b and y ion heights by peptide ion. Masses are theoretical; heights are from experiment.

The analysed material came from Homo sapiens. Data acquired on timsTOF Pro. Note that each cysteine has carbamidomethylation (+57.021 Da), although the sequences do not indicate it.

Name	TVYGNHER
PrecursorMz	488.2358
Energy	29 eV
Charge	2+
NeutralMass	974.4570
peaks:
	add_peak(201.1234, 0.19) [b2]
	add_peak(304.1616, 0.23) [y2]
	add_peak(441.2205, 0.11) [y3]
	add_peak(555.2634, 0.15) [y4]
	add_peak(612.2849, 0.58) [y5]
	add_peak(775.3482, 1.00) [y6]
	add_peak(874.4166, 0.11) [y7]

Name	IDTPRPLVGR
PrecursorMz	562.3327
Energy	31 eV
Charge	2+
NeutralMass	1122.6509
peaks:
	add_peak(229.1183, 0.92) [b2]
	add_peak(232.1404, 0.68) [y2]
	add_peak(330.1660, 0.47) [b3]
	add_peak(331.2088, 0.41) [y3]
	add_peak(444.2929, 0.22) [y4]
	add_peak(541.3456, 0.64) [y5]
	add_peak(680.3726, 1.00) [b6]
	add_peak(794.4995, 0.46) [y7]
	add_peak(949.5466, 0.11) [b9]

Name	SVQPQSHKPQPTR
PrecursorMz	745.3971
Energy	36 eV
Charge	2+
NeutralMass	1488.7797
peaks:
	add_peak(315.1663, 0.40) [b3]
	add_peak(373.2194, 0.14) [y3]
	add_peak(501.2780, 0.29) [y4]
	add_peak(598.3307, 0.77) [y5]
	add_peak(726.4257, 1.00) [y6]
	add_peak(863.4846, 0.14) [y7]
	add_peak(892.4636, 0.31) [b8]
	add_peak(950.5167, 0.53) [y8]
	add_peak(1117.5748, 0.31) [b10]
	add_peak(1175.6279, 0.26) [y10]

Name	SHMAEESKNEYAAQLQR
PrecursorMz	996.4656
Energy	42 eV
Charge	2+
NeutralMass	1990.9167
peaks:
	add_peak(225.0982, 0.70) [b2]
	add_peak(303.1775, 0.45) [y2]
	add_peak(356.1387, 0.80) [b3]
	add_peak(416.2616, 0.27) [y3]
	add_peak(427.1758, 0.39) [b4]
	add_peak(544.3202, 0.31) [y4]
	add_peak(556.2184, 0.29) [b5]
	add_peak(615.3573, 0.58) [y5]
	add_peak(685.2610, 0.30) [b6]
	add_peak(686.3944, 0.29) [y6]
	add_peak(772.2930, 0.60) [b7]
	add_peak(849.4577, 0.29) [y7]
	add_peak(900.3880, 0.27) [b8]
	add_peak(978.5003, 0.15) [y8]
	add_peak(1092.5432, 0.56) [y9]
	add_peak(1306.5369, 0.29) [b11]
	add_peak(1307.6703, 1.00) [y11]
	add_peak(1436.7129, 0.34) [y12]

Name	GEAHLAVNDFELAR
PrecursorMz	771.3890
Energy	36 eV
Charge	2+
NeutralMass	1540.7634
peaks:
	add_peak(359.2401, 0.10) [y3]
	add_peak(395.1674, 1.00) [b4]
	add_peak(488.2827, 0.23) [y4]
	add_peak(508.2514, 0.99) [b5]
	add_peak(579.2885, 0.64) [b6]
	add_peak(635.3511, 0.38) [y5]
	add_peak(678.3569, 0.45) [b7]
	add_peak(750.3781, 0.24) [y6]
	add_peak(792.3999, 0.46) [b8]
	add_peak(864.4210, 0.56) [y7]
	add_peak(907.4268, 0.42) [b9]
	add_peak(963.4894, 0.25) [y8]
	add_peak(1034.5265, 0.62) [y9]
	add_peak(1147.6106, 0.22) [y10]
	add_peak(1183.5378, 0.48) [b11]
	add_peak(1296.6219, 0.30) [b12]

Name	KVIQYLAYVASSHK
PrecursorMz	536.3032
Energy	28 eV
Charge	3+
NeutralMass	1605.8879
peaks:
	add_peak(229.6215, 0.25) [y4(2+)]
	add_peak(265.1401, 0.26) [y5(2+)]
	add_peak(284.1717, 0.29) [y2]
	add_peak(341.2547, 0.08) [b3]
	add_peak(371.2037, 0.08) [y3]
	add_peak(373.2340, 0.24) [b6(2+)]
	add_peak(396.2060, 0.23) [y7(2+)]
	add_peak(458.2358, 0.60) [y4]
	add_peak(469.3133, 0.14) [b4]
	add_peak(529.2729, 1.00) [y5]
	add_peak(569.7982, 0.15) [y10(2+)]
	add_peak(575.3370, 0.08) [b10(2+)]
	add_peak(628.3413, 0.43) [y6]
	add_peak(632.3766, 0.57) [b5]
	add_peak(633.8275, 0.10) [y11(2+)]
	add_peak(739.9037, 0.08) [y13(2+)]
	add_peak(745.4607, 0.24) [b6]
	add_peak(791.4046, 0.37) [y7]
	add_peak(816.4978, 0.32) [b7]
	add_peak(862.4418, 0.65) [y8]
	add_peak(975.5258, 0.09) [y9]
	add_peak(979.5612, 0.09) [b8]

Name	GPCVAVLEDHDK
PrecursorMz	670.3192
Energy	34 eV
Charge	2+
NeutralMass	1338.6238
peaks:
	add_peak(315.1122, 0.64) [b3]
	add_peak(399.1987, 0.42) [y3]
	add_peak(414.1806, 0.92) [b4]
	add_peak(485.2177, 0.15) [b5]
	add_peak(584.2861, 0.35) [b6]
	add_peak(643.2682, 0.80) [y5]
	add_peak(697.3702, 0.17) [b7]
	add_peak(756.3522, 1.00) [y6]
	add_peak(855.4207, 0.59) [y7]
	add_peak(926.4578, 0.33) [y8]
	add_peak(941.4397, 0.35) [b9]
	add_peak(1185.5569, 0.80) [y10]

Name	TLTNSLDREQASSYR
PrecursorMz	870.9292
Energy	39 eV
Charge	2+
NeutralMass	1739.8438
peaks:
	add_peak(425.2143, 0.46) [y3]
	add_peak(512.2463, 0.73) [y4]
	add_peak(583.2834, 0.65) [y5]
	add_peak(711.3420, 0.21) [y6]
	add_peak(745.3727, 1.00) [b7]
	add_peak(840.3846, 0.85) [y7]
	add_peak(996.4857, 0.42) [y8]
	add_peak(1030.5164, 0.25) [b9]

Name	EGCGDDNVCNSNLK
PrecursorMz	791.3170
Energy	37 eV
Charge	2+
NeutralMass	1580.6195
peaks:
	add_peak(260.1969, 0.48) [y2]
	add_peak(347.1020, 0.12) [b3]
	add_peak(374.2398, 0.49) [y3]
	add_peak(404.1234, 0.31) [b4]
	add_peak(461.2718, 0.70) [y4]
	add_peak(519.1504, 0.46) [b5]
	add_peak(575.3148, 0.48) [y5]
	add_peak(634.1773, 0.15) [b6]
	add_peak(735.3454, 1.00) [y6]
	add_peak(748.2203, 0.21) [b7]
	add_peak(834.4138, 0.36) [y7]
	add_peak(847.2887, 0.13) [b8]
	add_peak(948.4567, 0.18) [y8]
	add_peak(1063.4836, 0.13) [y9]
	add_peak(1178.5106, 0.11) [y10]
	add_peak(1235.5321, 0.12) [y11]
	add_peak(1322.4373, 0.29) [b12]

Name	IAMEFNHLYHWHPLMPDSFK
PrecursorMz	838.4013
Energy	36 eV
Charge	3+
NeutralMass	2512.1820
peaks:
	add_peak(381.2133, 0.28) [y3]
	add_peak(445.2115, 0.23) [b4]
	add_peak(467.7388, 0.58) [y8(2+)]
	add_peak(536.2682, 0.80) [y9(2+)]
	add_peak(592.2800, 0.24) [b5]
	add_peak(593.2930, 1.00) [y5]
	add_peak(628.7977, 0.25) [b10(2+)]
	add_peak(629.3079, 0.45) [y10(2+)]
	add_peak(706.3229, 0.27) [b6]
	add_peak(721.8373, 0.78) [b11(2+)]
	add_peak(724.3334, 0.54) [y6]
	add_peak(779.3690, 0.34) [y12(2+)]
	add_peak(790.3668, 0.35) [b12(2+)]
	add_peak(837.4175, 0.27) [y7]
	add_peak(895.4352, 0.28) [b14(2+)]
	add_peak(934.4703, 0.27) [y8]
	add_peak(961.4620, 0.70) [y15(2+)]
	add_peak(1034.9962, 0.42) [y16(2+)]
	add_peak(1066.9954, 0.57) [b17(2+)]
	add_peak(1071.5292, 0.26) [y9]
	add_peak(1099.5175, 0.49) [y17(2+)]
	add_peak(1110.5114, 0.46) [b18(2+)]
	add_peak(1119.5292, 0.24) [b9]
	add_peak(1165.0377, 0.38) [y18(2+)]
	add_peak(1184.0455, 0.10) [b19(2+)]
	add_peak(1200.5563, 0.38) [y19(2+)]
	add_peak(1256.5881, 0.23) [b10]
	add_peak(1442.6674, 0.43) [b11]

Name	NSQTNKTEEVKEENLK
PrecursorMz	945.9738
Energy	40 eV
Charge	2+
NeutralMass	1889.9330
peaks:
	add_peak(330.1408, 0.70) [b3]
	add_peak(374.2398, 0.41) [y3]
	add_peak(431.1885, 1.00) [b4]
	add_peak(632.3250, 0.73) [y5]
	add_peak(673.3264, 0.27) [b6]
	add_peak(760.4199, 0.30) [y6]
	add_peak(774.3741, 0.84) [b7]
	add_peak(859.4883, 0.14) [y7]
	add_peak(903.4166, 0.99) [b8]
	add_peak(988.5309, 0.47) [y8]
	add_peak(1218.6212, 0.15) [y10]
	add_peak(1259.6227, 0.31) [b11]

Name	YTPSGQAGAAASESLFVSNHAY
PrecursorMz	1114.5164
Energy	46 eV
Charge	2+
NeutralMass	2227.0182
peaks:
	add_peak(265.1183, 0.61) [b2]
	add_peak(390.1772, 0.54) [y3]
	add_peak(449.2031, 0.38) [b4]
	add_peak(504.2201, 0.77) [y4]
	add_peak(506.2245, 0.81) [b5]
	add_peak(591.2521, 0.92) [y5]
	add_peak(634.2831, 0.60) [b6]
	add_peak(690.3206, 0.34) [y6]
	add_peak(705.3203, 0.64) [b7]
	add_peak(762.3417, 0.23) [b8]
	add_peak(833.3788, 1.00) [b9]
	add_peak(837.3890, 0.64) [y7]
	add_peak(904.4160, 0.70) [b10]
	add_peak(950.4730, 0.28) [y8]
	add_peak(975.4531, 0.23) [b11]
	add_peak(1037.5051, 0.27) [y9]
	add_peak(1166.5476, 0.35) [y10]
	add_peak(1191.5277, 0.10) [b13]
	add_peak(1253.5797, 0.41) [y11]
	add_peak(1395.6539, 0.10) [y13]
	add_peak(1466.6910, 0.23) [y14]
	add_peak(1594.7496, 0.22) [y16]